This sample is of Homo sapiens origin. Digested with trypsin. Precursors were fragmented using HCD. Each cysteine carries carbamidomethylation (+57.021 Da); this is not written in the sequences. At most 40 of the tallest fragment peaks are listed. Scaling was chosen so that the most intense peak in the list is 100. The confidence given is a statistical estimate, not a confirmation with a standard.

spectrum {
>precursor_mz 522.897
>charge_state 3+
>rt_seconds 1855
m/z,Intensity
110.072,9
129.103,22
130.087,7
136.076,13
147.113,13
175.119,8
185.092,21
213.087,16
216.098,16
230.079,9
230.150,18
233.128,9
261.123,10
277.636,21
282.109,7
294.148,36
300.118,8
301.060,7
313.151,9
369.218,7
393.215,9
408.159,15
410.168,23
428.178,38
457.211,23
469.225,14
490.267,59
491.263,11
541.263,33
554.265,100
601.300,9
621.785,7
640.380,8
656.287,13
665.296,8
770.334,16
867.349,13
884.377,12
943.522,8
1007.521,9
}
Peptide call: DPSQIDNNEPYM[+15.9949]K
Certainty: very likely, 95%
Modifications: oxidation on M12
Calculated monoisotopic mass: 1565.6668 Da
Explained intensity: 86%
From protein: Eukaryotic translation initiation factor 3 subunit I (EIF3I, Q13347)
Residues the ladder does not order: D1-P2
Ions assigned: y(1)-H2O = 129.103, y(1)-NH3 = 130.087, imm. Y = 136.076, y(1) = 147.113, a(2) = 185.092, b(2) = 213.087, SQ internal = 216.098, DN internal = 230.079, y(2)-CH4SO = 230.150, PY-CO internal = 233.128, PY internal = 261.123, y(4)(2+) = 277.636, b(3)-H2O = 282.109, y(2) = 294.148, b(3) = 300.118, PSQ internal = 313.151, y(3)-CH4SO = 393.215, PYM[+15.9949] internal = 408.159, b(4)-H2O = 410.168, b(4) = 428.178, y(3) = 457.211, y(4)-CH4SO = 490.267, b(5) = 541.263, y(4) = 554.265, b(6) = 656.287, y(5)-H2O = 665.296, b(7) = 770.334, b(8)-NH3 = 867.349, b(8) = 884.377